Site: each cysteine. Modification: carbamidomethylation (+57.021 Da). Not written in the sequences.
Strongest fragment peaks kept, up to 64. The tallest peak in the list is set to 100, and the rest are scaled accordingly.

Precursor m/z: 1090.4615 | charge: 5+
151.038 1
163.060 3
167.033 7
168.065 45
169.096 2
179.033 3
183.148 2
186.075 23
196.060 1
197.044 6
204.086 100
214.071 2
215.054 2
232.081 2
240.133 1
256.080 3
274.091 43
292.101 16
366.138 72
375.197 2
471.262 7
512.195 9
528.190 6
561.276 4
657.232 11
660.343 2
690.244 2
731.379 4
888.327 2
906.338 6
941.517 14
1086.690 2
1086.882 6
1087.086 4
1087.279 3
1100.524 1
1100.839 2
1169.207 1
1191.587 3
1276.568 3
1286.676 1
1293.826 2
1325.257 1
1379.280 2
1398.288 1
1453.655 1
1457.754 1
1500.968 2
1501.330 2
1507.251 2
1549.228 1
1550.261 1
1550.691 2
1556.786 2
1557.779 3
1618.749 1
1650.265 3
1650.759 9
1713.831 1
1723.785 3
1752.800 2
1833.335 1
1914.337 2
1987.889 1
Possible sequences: no reliable match
Observed mass: 5447.271 Da

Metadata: The sample was digested using trypsin. Ions fragmented via HCD.